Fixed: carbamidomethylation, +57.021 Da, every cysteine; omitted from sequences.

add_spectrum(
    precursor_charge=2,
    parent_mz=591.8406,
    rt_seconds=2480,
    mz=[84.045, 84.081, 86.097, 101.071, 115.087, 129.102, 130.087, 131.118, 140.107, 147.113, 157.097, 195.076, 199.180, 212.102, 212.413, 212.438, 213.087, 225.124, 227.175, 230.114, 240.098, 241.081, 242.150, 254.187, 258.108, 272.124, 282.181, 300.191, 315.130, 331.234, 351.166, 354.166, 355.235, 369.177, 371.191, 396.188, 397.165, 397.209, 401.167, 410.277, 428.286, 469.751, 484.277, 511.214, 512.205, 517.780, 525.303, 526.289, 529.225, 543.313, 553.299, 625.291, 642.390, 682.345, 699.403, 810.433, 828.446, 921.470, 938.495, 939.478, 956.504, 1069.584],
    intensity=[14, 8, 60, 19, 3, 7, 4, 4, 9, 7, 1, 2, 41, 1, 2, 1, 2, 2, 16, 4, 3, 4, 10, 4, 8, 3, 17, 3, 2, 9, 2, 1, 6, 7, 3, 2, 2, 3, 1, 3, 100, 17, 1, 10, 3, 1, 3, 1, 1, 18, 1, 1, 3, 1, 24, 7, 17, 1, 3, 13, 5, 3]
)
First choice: ILQEGVDPK(prop)K (confidence 0.90)
Modifications: propionylation on K9 | Chemical formula: C53H91N13O17 | Monoisotopic mass: 1181.6656 Da | Precursor mass error: +0.9 ppm | Intensity explained: 88% | Protein: Trifunctional enzyme subunit alpha, mitochondrial (Hadha, Q8BMS1) | Protein's organism: Mus musculus | Precursor neutral mass: 1181.667 Da | Stretches of unproven order: G5-V6
Peak assignments: y1 = 147.113 | y2 = 331.234 | y3 = 428.286 | y4 = 543.313 | y6 = 699.403 | y7 = 828.446 | y8 = 956.504 | y9 = 1069.584 | b2 = 227.175 | b3 = 355.235 | b4 = 484.277 | y1-H2O = 129.102 | y1-NH3 = 130.087 | y3-H2O = 410.277 | y4-H2O = 525.303 | y4-NH3 = 526.289 | y7-H2O = 810.433 | y8-H2O = 938.495 | y8-NH3 = 939.478 | y8-H2O++ = 469.751 | a2 = 199.180 | int. GV = 157.097 | int. DP = 213.087 | int. QE-CO = 230.114 | int. QE-H2O = 240.098 | int. LQ = 242.150 | int. PK(prop)-CO = 254.187 | int. QE = 258.108 | int. GVD = 272.124 | int. PK(prop) = 282.181 | int. QEG = 315.130 | int. GVDP = 369.177 | int. LQE = 371.191 | int. DPK(prop) = 397.209 | int. EGVD = 401.167 | immonium E-H2O = 84.045 | immonium K-NH3 = 84.081 | immonium L/I = 86.097 | immonium Q = 101.071

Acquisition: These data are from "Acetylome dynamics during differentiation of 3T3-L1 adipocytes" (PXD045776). Species sampled: Mus musculus. Recorded for this sample: strain: 3T3-L1; material: differentiating adipocyte cells; extract: acetyl-lysine peptide immunoaffinity enrichment. Enzyme used for proteolysis: trypsin. Tandem mass spectra were obtained on Q Exactive HF.